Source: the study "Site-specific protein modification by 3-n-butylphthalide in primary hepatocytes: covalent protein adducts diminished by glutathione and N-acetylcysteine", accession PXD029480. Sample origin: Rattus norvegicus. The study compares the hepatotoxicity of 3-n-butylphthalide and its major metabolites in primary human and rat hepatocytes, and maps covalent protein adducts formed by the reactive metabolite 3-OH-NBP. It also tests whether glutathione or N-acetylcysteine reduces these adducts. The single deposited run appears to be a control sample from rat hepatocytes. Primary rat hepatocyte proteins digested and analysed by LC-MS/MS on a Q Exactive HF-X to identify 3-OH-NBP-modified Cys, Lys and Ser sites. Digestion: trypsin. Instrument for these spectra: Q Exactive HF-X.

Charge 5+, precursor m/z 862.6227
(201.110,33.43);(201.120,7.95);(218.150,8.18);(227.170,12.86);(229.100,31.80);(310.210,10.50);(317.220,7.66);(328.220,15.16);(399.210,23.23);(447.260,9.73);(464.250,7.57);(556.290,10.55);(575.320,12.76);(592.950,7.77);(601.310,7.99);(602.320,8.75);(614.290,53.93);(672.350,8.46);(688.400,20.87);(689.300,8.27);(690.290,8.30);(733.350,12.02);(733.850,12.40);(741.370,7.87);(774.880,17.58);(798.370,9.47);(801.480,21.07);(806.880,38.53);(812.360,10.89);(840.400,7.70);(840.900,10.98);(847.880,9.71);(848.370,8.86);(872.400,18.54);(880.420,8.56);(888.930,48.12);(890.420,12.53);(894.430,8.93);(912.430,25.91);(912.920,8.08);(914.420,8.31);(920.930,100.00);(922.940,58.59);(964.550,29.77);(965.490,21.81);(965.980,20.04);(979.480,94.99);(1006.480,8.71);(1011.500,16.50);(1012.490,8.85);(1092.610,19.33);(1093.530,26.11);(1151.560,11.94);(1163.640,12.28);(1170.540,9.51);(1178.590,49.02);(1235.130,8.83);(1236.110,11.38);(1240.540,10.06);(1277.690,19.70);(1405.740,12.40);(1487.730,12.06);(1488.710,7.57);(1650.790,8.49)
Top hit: AFVTHGGANGVYEAIYHGIPMIGIPMFGEQHDNIAHM[+15.9949]VAK
Estimated confidence: 0.99
Could also be: nothing close
Theoretical neutral mass: 4308.0707 Da
Precursor error: +1.5 ppm
Cleavages seen: 21 of 39
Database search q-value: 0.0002
Order not fixed by the main ion series: A1-H5, G6-A8, N9-G10, Y12-I15, P20-M21, I22-G23, G28-Q30, H31-I34, A39-K40
Marked peaks: y5+++ at 201.110 | y2-NH3 at 201.120 | y2 at 218.150 | PM internal at 229.100 | y3 at 317.220 | y4 at 464.250 | b5 at 556.290 | y5 at 601.310 | y16+++ at 614.290 | y6 at 672.350 | PMFGEQ internal at 690.290 | y13++ at 733.350 | y13++ isotope at 733.850 | b8 at 741.370 | y14-CH4SO++ at 774.880 | y14-NH3++ at 798.370 | y14++ at 806.880 | y15-CH4SO++ at 840.400 | y15-CH4SO++ isotope at 840.900 | y15++ at 872.400 | y16-CH4SO++ at 888.930 | b17++ at 894.430 | b10 at 912.430 | b18-NH3++ at 914.420 | y16++ at 920.930 | b18++ at 922.940 | b19++ at 979.480 | b11 at 1011.500 | b21++ at 1093.530 | y10 at 1151.560 | b23++ at 1178.590 | b24++ at 1235.130 | b15 at 1487.730 | b16 at 1650.790